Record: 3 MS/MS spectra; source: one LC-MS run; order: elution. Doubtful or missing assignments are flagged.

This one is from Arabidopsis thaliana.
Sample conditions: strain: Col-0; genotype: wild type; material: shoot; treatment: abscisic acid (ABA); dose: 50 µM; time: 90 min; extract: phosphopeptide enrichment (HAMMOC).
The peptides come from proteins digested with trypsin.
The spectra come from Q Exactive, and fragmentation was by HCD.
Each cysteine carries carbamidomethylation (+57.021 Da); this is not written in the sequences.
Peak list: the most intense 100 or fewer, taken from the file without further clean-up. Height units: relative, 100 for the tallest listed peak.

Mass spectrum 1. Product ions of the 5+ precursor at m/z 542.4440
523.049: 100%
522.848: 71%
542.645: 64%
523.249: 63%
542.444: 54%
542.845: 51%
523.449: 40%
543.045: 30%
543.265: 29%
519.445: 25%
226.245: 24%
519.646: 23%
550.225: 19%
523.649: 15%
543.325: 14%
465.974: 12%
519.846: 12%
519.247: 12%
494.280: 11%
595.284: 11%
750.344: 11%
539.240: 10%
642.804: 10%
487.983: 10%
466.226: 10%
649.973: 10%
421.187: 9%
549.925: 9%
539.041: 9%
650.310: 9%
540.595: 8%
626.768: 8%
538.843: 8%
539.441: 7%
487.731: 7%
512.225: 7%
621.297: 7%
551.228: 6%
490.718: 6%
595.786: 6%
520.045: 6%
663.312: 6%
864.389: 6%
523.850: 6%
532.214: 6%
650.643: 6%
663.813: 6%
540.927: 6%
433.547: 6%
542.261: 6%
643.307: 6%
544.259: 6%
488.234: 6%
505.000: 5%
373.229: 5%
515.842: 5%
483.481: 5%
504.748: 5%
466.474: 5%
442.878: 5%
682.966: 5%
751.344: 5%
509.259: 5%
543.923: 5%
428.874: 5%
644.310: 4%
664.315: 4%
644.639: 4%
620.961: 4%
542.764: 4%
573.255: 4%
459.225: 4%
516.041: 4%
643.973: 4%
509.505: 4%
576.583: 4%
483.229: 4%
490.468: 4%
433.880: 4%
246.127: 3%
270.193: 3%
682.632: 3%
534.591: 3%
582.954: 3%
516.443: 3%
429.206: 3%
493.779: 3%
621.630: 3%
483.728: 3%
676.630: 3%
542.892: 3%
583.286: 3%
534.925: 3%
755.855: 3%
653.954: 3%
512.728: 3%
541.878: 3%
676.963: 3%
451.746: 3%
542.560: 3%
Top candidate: IRPSLS(+79.97)HEDGDHPSHVNSLECNK
Confidence: more likely than not
Other candidates: IRPS(+79.97)LSHEDGDHPSHVNSLECNK [less likely]
Same sequence; the site is what is uncertain.
Observed mass: 2707.184 Da
Marked peaks (top candidate): 270.193 [b2], 421.187 [y3], 428.874 [y11^3], 429.206 [y11^3 M+1], 451.746 [b8-H3PO4^2], 509.259 [b9-H3PO4^2], 522.848 [parent-H3PO4^5], 523.049 [parent-H3PO4^5 M+1], 523.249 [parent-H3PO4^5 M+2], 523.449 [parent-H3PO4^5 M+3], 532.214 [y4-H2O], 538.843 [parent-H2O^5], 539.041 [parent-NH3^5], 539.240 [parent-NH3^5 M+1], 539.441 [parent-NH3^5 M+2], 542.444 [parent^5], 542.645 [parent^5 M+1], 542.845 [parent^5 M+2], 543.045 [parent^5 M+3], 550.225 [y4], 551.228 [y4 M+1], 595.284 [b11-H3PO4^2], 595.786 [b11-H3PO4^2 M+1], 642.804 [y11^2], 643.307 [y11^2 M+1], 663.312 [y5], 664.315 [y5 M+1], 682.632 [b18^3], 682.966 [b18^3 M+1], 750.344 [y6], 751.344 [y6 M+1], 755.855 [b14-H3PO4^2], 864.389 [y7]

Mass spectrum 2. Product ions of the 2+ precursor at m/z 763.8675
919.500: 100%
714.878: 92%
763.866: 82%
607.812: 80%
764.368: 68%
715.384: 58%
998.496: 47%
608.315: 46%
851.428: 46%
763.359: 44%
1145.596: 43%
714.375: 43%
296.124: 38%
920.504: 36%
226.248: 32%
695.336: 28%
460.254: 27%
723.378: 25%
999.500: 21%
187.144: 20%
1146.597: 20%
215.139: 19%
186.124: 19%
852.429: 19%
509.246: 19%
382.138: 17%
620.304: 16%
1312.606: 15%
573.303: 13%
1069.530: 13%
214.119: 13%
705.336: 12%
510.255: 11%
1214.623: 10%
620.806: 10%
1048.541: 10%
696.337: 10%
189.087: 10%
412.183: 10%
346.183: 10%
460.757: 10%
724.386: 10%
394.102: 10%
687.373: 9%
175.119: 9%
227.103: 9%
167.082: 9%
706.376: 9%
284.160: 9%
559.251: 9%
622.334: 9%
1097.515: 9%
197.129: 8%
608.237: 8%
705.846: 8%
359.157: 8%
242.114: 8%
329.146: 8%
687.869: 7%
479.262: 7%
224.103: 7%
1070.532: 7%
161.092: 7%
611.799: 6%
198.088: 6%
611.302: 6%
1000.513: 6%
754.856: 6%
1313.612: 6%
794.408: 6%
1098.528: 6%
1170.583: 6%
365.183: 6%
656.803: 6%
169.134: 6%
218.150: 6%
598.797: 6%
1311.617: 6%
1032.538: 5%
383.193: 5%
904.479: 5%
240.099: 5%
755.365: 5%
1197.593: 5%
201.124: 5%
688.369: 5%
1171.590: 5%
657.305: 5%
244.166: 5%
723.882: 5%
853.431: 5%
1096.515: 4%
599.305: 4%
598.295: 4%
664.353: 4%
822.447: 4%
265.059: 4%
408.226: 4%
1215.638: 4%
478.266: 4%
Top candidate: TLS(+79.97)PEPVTIYGNR
Confidence: almost certain
Calculated monoisotopic mass: 1525.7178 Da
Observed mass: 1525.720 Da
Marked peaks: 175.119 [y1], 187.144 [a2], 197.129 [b2-H2O], 201.124 [VT internal], 215.139 [b2], 227.103 [PE internal], 265.059 [S(+79.97)P internal], 284.160 [b3-H3PO4], 346.183 [y3], 382.138 [b3], 394.102 [S(+79.97)PE internal], 460.254 [y8^2], 460.757 [y8^2 M+1], 509.246 [y4], 573.303 [y10^2], 607.812 [y11-H3PO4^2], 608.237 [b5], 608.315 [y11-H3PO4^2 M+1], 622.334 [y5], 656.803 [y11^2], 657.305 [y11^2 M+1], 664.353 [y12-H3PO4^2], 706.376 [b7-H3PO4], 714.878 [parent-H3PO4^2], 715.384 [parent-H3PO4^2 M+1], 723.378 [y6], 724.386 [y6 M+1], 754.856 [parent-H2O^2], 763.866 [parent^2], 764.368 [parent^2 M+1], 822.447 [y7], 919.500 [y8], 920.504 [y8 M+1], 1048.541 [y9], 1145.596 [y10], 1146.597 [y10 M+1], 1214.623 [y11-H3PO4], 1312.606 [y11], 1313.612 [y11 M+1]

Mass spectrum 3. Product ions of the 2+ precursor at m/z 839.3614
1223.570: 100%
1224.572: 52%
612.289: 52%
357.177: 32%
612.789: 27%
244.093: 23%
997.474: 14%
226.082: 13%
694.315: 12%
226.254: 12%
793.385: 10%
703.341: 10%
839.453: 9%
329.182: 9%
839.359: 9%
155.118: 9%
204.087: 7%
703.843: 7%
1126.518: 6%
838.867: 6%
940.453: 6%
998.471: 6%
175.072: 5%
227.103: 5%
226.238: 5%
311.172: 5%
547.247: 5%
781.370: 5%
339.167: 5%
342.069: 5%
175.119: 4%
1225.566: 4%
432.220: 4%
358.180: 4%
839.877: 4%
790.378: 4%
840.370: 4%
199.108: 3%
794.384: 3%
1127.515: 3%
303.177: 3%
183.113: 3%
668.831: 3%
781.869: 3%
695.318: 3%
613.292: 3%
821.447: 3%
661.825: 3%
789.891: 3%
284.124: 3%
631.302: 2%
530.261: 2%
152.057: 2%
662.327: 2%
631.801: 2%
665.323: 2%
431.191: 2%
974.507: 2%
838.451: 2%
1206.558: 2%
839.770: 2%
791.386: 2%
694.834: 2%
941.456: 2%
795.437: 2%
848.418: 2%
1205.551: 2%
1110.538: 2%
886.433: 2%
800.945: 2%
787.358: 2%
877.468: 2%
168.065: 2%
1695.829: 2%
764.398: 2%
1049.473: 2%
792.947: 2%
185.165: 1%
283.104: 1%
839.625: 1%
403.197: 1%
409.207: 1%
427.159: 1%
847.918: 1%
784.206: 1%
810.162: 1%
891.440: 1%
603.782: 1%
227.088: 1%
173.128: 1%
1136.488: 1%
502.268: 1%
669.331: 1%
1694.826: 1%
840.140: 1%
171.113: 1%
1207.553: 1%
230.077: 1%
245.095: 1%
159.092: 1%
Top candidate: SSS(+79.97)IPEGFVFDEQR
Confidence: almost certain
Calculated monoisotopic mass: 1676.7083 Da
Observed mass: 1676.708 Da
Marked peaks: 175.072 [b2], 175.119 [y1], 199.108 [PE-CO internal], 227.103 [PE internal], 244.093 [b3-H3PO4], 245.095 [b3-H3PO4 M+1], 284.124 [PEG internal], 303.177 [y2], 342.069 [b3], 357.177 [b4-H3PO4], 358.180 [b4-H3PO4 M+1], 431.191 [PEGF internal], 432.220 [y3], 530.261 [PEGFV internal], 547.247 [y4], 612.289 [y10^2], 612.789 [y10^2 M+1], 613.292 [y10^2 M+2], 668.831 [y11^2], 669.331 [y11^2 M+1], 694.315 [y5], 695.318 [y5 M+1], 703.341 [y12-H3PO4^2], 703.843 [y12-H3PO4^2 M+1], 787.358 [b8-H3PO4], 790.378 [parent-H3PO4^2], 793.385 [y6], 794.384 [y6 M+1], 839.359 [parent^2], 886.433 [b9-H3PO4], 940.453 [y7], 941.456 [y7 M+1], 997.474 [y8], 998.471 [y8 M+1], 1126.518 [y9], 1127.515 [y9 M+1], 1205.551 [y10-H2O], 1206.558 [y10-H2O M+1], 1207.553 [y10-H2O M+2], 1223.570 [y10], 1224.572 [y10 M+1], 1225.566 [y10 M+2]